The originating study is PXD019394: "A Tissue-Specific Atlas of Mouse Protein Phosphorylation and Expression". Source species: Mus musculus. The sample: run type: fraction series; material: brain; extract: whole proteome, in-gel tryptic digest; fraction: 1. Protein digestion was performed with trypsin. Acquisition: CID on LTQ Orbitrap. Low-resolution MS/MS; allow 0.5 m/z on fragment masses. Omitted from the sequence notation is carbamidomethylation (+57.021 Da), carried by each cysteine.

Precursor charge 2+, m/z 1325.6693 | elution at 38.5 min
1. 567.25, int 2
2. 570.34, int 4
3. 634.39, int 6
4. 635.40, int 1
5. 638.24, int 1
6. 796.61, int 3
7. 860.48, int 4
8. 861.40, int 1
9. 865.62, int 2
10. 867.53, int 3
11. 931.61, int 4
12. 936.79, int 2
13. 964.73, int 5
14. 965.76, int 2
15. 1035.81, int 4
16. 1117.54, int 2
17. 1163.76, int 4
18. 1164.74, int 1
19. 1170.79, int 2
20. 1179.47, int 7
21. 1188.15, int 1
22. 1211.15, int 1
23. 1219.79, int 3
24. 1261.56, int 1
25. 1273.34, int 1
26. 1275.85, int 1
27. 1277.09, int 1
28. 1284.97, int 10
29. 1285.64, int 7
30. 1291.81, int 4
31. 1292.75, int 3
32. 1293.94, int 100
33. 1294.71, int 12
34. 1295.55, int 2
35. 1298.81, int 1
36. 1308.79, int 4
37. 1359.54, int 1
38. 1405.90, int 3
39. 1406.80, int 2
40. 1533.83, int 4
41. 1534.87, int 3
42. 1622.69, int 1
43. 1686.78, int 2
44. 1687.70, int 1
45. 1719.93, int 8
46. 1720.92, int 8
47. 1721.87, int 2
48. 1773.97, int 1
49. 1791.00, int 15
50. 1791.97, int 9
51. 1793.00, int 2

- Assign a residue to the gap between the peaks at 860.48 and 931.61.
  The residue matching the gap of 71.13 is alanine (A), residue mass 71.04.

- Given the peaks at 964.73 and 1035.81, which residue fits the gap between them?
  The interval measures 71.08 and matches alanine (A), residue mass 71.04.

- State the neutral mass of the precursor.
  Neutral mass: 2649.324 Da; formula: (m/z − 1.00728) × 2.

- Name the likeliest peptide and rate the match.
  VLRPQVTAVAQQNQGEAPEPQDM(ox)K (very high, 99%)

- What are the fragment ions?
  * 634.39 = y5
* 635.40 = y5 iso1
* 860.48 = y7
* 861.40 = y7 iso1
* 865.62 = b8
* 931.61 = y8
* 964.73 = b9
* 965.76 = b9 iso1
* 1035.81 = b10
* 1117.54 = y10
* 1163.76 = b11
* 1164.74 = b11 iso1
* 1219.79 = y22^2+
* 1291.81 = b12
* 1292.75 = b12 iso1
* 1405.90 = b13
* 1406.80 = b13 iso1
* 1533.83 = b14
* 1534.87 = b14 iso1
* 1719.93 = b16
* 1720.92 = b16 iso1
* 1791.00 = b17
* 1791.97 = b17 iso1

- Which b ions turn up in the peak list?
  b8, b9, b10, b11, b12, b13, b14, b16 and b17.

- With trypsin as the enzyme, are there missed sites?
  Zero.

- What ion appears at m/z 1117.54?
  For m/z 1117.54, the assignment is y10: the last 10 residues (GEAPEPQDMK), charge 1+.